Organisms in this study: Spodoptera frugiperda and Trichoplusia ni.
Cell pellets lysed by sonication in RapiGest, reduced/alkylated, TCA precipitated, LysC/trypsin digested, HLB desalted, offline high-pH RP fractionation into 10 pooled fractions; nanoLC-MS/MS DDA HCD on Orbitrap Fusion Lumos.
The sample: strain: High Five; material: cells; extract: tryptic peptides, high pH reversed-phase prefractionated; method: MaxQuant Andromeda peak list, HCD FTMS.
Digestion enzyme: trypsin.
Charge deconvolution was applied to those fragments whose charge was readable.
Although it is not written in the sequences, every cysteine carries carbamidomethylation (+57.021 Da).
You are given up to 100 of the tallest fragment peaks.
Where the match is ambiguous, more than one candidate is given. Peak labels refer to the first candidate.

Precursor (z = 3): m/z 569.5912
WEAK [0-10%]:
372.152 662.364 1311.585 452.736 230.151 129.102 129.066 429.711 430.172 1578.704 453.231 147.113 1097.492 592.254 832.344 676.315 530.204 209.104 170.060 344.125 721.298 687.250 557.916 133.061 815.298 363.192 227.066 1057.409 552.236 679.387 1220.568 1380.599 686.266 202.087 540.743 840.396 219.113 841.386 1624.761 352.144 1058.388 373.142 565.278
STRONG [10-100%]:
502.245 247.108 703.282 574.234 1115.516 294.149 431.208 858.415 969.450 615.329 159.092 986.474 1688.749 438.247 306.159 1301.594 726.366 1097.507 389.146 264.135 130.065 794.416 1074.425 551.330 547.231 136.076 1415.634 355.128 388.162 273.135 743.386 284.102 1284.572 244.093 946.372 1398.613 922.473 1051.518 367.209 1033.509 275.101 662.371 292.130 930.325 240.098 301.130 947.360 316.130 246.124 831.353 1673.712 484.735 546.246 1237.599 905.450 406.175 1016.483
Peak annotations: y1 +K at 147.113 | y2 +M(ox) at 294.149 | y3 +H at 431.208 | y4 +A at 502.245 | y5 +I at 615.329 | y6 +Q at 743.386 | y7 +D at 858.415 | y7²⁺ at 429.711 | y8 +Q at 986.474 | y9 +E at 1115.516 | y10 +W at 1301.594 | y11 +N at 1415.634 | y12 +Y at 1578.704 | b2 +QY at 292.130 | b3 +N at 406.175 | b4 +W at 592.254 | b5 +E at 721.298 | y1-H2O at 129.102 | y2-CH4SO at 230.151 | y3-CH4SO at 367.209 | y4-CH4SO at 438.247 | y5-CH4SO at 551.330 | y6-CH4SO at 679.387 | y6-NH3 at 726.366 | y7-CH4SO at 794.416 | y7-NH3 at 841.386 | y8-CH4SO at 922.473 | y8-NH3 at 969.450 | y8-H2O²⁺ at 484.735 | y9-CH4SO at 1051.518 | y9-H2O at 1097.507 | y10-CH4SO at 1237.599 | y10-NH3 at 1284.572 | y11-NH3 at 1398.613 | b2-NH3 at 275.101 | b3-H2O at 388.162 | b3-NH3 at 389.146 | b5-H2O at 703.282 | b7-H2O at 946.372 | b7-NH3 at 947.360 | b8-H2O at 1074.425 | a2 at 264.135 | AH internal at 209.104 | QD internal at 244.093 | NW-CO internal at 273.135 | NW internal at 301.130 | WE internal at 316.130 | QDQ internal at 372.152 | NWE internal at 430.172 | imm Y at 136.076 | imm W at 159.092
Possible identities: {"QYNWEQDQIAHM(ox)K": "99%"}
Modified residues: oxidation on M12
Chemical formula: C74H107N21O24S
Theoretical neutral mass: 1705.7519 Da
Error: -0.0 ppm
Bond coverage: 12 of 12
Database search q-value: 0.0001